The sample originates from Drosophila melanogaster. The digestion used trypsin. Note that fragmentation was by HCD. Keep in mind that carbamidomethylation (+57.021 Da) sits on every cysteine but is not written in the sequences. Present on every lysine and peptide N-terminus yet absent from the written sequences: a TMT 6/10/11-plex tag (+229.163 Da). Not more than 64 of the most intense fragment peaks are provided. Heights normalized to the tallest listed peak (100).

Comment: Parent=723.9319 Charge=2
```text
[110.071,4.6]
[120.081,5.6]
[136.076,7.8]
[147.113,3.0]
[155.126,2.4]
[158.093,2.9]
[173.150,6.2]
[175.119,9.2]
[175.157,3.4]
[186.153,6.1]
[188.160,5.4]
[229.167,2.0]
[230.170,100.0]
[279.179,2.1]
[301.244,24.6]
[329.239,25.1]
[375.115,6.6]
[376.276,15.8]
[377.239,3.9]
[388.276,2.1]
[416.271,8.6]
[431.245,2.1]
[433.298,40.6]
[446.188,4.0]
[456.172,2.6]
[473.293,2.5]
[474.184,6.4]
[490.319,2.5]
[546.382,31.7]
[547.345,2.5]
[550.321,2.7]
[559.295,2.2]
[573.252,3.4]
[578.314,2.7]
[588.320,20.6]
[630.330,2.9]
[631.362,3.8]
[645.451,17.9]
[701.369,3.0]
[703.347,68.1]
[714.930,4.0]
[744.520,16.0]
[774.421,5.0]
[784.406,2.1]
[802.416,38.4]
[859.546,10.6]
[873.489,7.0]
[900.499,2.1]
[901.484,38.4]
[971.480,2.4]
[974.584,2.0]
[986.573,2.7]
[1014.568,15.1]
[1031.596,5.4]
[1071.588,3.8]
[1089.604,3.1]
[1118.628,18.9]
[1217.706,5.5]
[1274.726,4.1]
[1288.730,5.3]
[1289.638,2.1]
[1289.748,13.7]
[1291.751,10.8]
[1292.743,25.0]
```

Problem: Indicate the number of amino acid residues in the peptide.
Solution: 10 amino acid residues.

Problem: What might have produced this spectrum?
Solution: {"VSGDDVVIGK": "99%"}

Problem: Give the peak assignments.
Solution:
m/z 376.276: y(1)+
m/z 433.298: y(2)+
m/z 546.382: y(3)+
m/z 645.451: y(4)+
m/z 744.520: y(5)+
m/z 859.546: y(6)+
m/z 1031.596: y(8)+
m/z 1118.628: y(9)+
m/z 329.239: b(1)+
m/z 416.271: b(2)+
m/z 473.293: b(3)+
m/z 588.320: b(4)+
m/z 703.347: b(5)+
m/z 802.416: b(6)+
m/z 901.484: b(7)+
m/z 1014.568: b(8)+
m/z 1071.588: b(9)+
m/z 784.406: b(6)-H2O+
m/z 301.244: a(1)+
m/z 388.276: a(2)+
m/z 774.421: a(6)+
m/z 873.489: a(7)+
m/z 986.573: a(8)+
m/z 714.930: parent-H2O++
m/z 375.115: internal-SGDD
m/z 230.170: cleaved tag

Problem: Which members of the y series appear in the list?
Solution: y1, y2, y3, y4, y5, y6, y8 and y9.

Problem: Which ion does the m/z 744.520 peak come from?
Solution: m/z 744.520 is due to y(5)+, that is, the last 5 residues (VVIGK), charge 1+.

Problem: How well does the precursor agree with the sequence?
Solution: The theoretical m/z is 723.9320, which gives an error of -0.2 ppm.

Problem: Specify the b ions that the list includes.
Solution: b1, b2, b3, b4, b5, b6, b7, b8 and b9.